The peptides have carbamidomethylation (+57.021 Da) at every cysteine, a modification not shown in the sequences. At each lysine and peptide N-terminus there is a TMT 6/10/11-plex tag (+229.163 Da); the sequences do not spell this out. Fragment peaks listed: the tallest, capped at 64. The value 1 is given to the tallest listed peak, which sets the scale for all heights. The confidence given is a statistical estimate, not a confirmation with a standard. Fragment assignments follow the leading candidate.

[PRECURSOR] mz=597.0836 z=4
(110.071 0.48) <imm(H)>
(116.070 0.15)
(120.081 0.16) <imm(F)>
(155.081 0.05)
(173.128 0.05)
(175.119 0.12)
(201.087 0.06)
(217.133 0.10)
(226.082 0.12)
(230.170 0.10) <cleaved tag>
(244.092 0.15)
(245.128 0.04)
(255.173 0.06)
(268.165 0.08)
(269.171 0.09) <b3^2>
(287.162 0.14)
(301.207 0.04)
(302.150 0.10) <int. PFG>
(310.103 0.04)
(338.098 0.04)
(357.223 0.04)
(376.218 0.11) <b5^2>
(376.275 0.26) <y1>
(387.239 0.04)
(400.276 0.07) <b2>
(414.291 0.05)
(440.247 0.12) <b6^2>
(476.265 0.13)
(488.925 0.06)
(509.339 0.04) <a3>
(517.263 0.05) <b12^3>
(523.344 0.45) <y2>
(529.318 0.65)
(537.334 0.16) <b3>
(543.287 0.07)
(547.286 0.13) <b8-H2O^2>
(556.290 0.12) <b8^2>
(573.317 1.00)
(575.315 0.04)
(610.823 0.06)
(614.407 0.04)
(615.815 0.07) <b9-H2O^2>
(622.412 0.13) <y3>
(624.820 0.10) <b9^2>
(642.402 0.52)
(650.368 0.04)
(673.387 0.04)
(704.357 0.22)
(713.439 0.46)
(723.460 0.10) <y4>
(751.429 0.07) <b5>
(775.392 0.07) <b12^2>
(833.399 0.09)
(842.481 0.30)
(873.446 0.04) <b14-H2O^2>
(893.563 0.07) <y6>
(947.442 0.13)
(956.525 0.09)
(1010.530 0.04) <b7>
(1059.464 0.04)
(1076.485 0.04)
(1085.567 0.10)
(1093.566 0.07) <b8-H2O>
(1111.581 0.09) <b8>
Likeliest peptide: LGHVDQMTHPFGLTVFK
Match probability: 99%
Precursor error: -1.2 ppm
Source protein: Low-density lipoprotein receptor-related protein 2 (Lrp2, A2ARV4)
Residues: 906-922
Organism: Mus musculus
Measured neutral mass: 2384.305 Da

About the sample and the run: Species of origin: Mus musculus. Conditions of this sample: strain: C57BL/6N; sex: male and female mixed in TMT set. The protein sample was treated with trypsin for digestion. Spectra from Orbitrap Exploris 240, fragmentation method HCD.